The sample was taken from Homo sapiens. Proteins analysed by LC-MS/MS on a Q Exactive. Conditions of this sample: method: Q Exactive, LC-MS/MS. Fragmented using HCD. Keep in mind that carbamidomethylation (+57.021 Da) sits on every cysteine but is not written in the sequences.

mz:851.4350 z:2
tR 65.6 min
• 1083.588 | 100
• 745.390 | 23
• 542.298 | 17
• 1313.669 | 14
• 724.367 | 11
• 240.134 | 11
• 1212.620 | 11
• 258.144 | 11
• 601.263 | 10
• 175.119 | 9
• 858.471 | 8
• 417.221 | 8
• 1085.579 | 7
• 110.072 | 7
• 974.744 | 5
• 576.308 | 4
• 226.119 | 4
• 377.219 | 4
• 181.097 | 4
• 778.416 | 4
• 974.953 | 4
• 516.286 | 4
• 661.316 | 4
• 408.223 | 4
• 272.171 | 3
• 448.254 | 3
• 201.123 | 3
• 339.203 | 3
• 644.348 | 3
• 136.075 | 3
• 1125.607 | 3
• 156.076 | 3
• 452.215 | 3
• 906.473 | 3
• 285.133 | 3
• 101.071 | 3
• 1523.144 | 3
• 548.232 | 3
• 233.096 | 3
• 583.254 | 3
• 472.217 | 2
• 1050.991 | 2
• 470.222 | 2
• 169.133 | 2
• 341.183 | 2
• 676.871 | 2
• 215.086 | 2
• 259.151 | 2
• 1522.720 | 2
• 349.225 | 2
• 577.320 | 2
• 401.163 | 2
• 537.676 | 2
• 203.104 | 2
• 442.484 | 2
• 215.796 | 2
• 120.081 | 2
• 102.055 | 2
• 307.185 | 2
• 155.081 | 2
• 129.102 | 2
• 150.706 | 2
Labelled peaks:
* 175.119 = y1 +R
* 417.221 = y3 +NQ
* 516.286 = y4 +V
* 644.348 = y5 +Q
* 745.390 = y6 +T
* 858.471 = y7 +I
* 1083.588 = y9 +PQ
* 542.298 = y9 2+
* 1212.620 = y10 +E
* 1313.669 = y11 +T
* 258.144 = b3 +GSI
* 240.134 = b3-H2O
* 472.217 = b5-H2O
* 601.263 = b6-H2O
* 201.123 = internal SI
* 215.086 = internal MT-H2O
* 226.119 = internal PQ
* 233.096 = internal MT
* 339.203 = internal PQI
* 101.071 = imm Q
* 102.055 = imm E
Putative peptide: GSIMTEPQITQVNQR
Est. probability: 99%
Alternative assignments: none close
Modified residues: none
Explained intensity: 66%
Bond coverage: 10 of 14
Protein match: Peroxisomal acyl-coenzyme A oxidase 1 (ACOX1, Q15067)
Residues: 577-591
Species: Homo sapiens
Observed mass: 1700.855 Da